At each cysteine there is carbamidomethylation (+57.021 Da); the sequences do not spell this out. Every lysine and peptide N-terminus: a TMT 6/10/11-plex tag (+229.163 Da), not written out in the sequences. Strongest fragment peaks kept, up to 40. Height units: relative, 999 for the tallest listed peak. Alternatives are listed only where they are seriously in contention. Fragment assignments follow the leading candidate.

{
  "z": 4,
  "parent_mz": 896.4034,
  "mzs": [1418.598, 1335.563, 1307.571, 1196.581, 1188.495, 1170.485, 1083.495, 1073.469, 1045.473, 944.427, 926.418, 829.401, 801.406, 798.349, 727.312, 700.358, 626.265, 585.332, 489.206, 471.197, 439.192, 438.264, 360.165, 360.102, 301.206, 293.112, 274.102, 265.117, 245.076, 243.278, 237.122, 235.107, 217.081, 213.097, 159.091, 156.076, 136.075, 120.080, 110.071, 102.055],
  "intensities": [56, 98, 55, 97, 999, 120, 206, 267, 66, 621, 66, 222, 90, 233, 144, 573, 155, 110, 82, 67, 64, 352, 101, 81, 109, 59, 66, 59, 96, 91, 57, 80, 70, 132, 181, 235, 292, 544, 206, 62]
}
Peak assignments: 156.076 y1 +H, 213.097 y2 +G, 360.165 y3 +F, 489.206 y4 +E, 626.265 y5 +H, 727.312 y6 +T, 798.349 y7 +A, 1083.495 y9 +WV, 1196.581 y10 +L, 301.206 b1 +A, 438.264 b2 +H, 585.332 b3 +F, 700.358 b4 +D, 829.401 b5 +E, 944.427 b6 +D, 1073.469 b7 +E, 1188.495 b8 +D, 1335.563 b9 +F, 471.197 y4-H2O, 926.418 b6-H2O, 1170.485 b8-H2O, 1418.598 b10-H2O, 801.406 a5, 1045.473 a7, 1307.571 a9, 217.081 internal-TD, 237.122 internal-TY-CO, 245.076 internal-DE, 265.117 internal-TY, 274.102 internal-TDG, 293.112 internal-YE, 360.102 internal-DED, 439.192 internal-ATHE, 102.055 imm E, 110.071 imm H, 120.080 imm F, 136.075 imm Y, 159.091 imm W
Match: AHFDEDEDFTDGTYEGTNLLWVATHEFGH (prob. 99%)
PTMs: only the fixed ones | Elemental formula: C158[13C]4H221N38[15N]O54 | Monoisotopic mass: 3581.5851 Da | Bond coverage: 18 of 28 | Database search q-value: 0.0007 | From protein: Peptidase metallopeptidase domain-containing protein (NEMVEDRAFT_v1g15302, A7SCE7) | Protein positions: 159-187 | Precursor neutral mass: 3581.584 Da

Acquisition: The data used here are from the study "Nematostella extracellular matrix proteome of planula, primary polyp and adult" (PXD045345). The biological material was derived from Nematostella vectensis. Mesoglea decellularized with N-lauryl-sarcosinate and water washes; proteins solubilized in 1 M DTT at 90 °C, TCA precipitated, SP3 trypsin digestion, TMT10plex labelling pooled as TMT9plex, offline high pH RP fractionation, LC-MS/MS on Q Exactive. Recorded for this sample: material: decellularized mesoglea (extracellular matrix). The digest was prepared with trypsin. The instrument used was Q Exactive.